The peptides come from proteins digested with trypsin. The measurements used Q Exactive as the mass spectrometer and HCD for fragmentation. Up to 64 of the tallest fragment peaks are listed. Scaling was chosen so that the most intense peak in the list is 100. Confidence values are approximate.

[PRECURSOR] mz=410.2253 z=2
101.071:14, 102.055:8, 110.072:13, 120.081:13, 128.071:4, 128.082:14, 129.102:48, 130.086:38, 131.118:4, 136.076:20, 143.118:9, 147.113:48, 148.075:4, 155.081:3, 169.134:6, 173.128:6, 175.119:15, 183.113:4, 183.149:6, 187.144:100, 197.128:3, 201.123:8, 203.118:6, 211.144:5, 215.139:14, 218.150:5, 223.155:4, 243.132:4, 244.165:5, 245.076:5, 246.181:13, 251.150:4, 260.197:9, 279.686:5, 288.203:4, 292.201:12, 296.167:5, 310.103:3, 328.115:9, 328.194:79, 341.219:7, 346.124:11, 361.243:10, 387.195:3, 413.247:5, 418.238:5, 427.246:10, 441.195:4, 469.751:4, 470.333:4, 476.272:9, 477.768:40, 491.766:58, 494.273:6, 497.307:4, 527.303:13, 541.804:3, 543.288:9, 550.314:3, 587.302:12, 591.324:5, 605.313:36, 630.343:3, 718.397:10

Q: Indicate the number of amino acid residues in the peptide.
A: 7 residues long.

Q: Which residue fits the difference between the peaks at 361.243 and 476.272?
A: Between the peaks lies a gap of 115.029, matching aspartate (D), for which the residue mass is 115.027.

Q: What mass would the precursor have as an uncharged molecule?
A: That works out to 818.436 Da: (m/z − 1.00728) × 2.

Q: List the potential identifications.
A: TLEDTLK
Reliability: 99%

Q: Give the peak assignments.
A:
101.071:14 unassigned, 102.055:8 imm. E, 110.072:13 unassigned, 120.081:13 unassigned, 128.071:4 unassigned, 128.082:14 unassigned, 129.102:48 y1-H2O, 130.086:38 y1-NH3, 131.118:4 unassigned, 136.076:20 unassigned, 143.118:9 unassigned, 147.113:48 y1, 148.075:4 unassigned, 155.081:3 unassigned, 169.134:6 unassigned, 173.128:6 unassigned, 175.119:15 unassigned, 183.113:4 unassigned, 183.149:6 unassigned, 187.144:100 a2, 197.128:3 b2-H2O, 201.123:8 unassigned, 203.118:6 unassigned, 211.144:5 unassigned, 215.139:14 b2, 218.150:5 unassigned, 223.155:4 unassigned, 243.132:4 unassigned, 244.165:5 unassigned, 245.076:5 unassigned, 246.181:13 unassigned, 251.150:4 unassigned, 260.197:9 y2, 279.686:5 unassigned, 288.203:4 unassigned, 292.201:12 unassigned, 296.167:5 unassigned, 310.103:3 unassigned, 328.115:9 int(EDT-H2O), 328.194:79 unassigned, 341.219:7 unassigned, 346.124:11 int(EDT), 361.243:10 y3, 387.195:3 unassigned, 413.247:5 unassigned, 418.238:5 unassigned, 427.246:10 unassigned, 441.195:4 b4-H2O, 469.751:4 unassigned, 470.333:4 unassigned, 476.272:9 y4, 477.768:40 unassigned, 491.766:58 unassigned, 494.273:6 unassigned, 497.307:4 unassigned, 527.303:13 unassigned, 541.804:3 unassigned, 543.288:9 unassigned, 550.314:3 unassigned, 587.302:12 y5-H2O, 591.324:5 unassigned, 605.313:36 y5, 630.343:3 unassigned, 718.397:10 y6

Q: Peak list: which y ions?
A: y1, y2, y3, y4, y5 and y6.

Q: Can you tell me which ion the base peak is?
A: m/z 187.144 represents a2, namely the first 2 residues (TL), charge 1+, minus CO.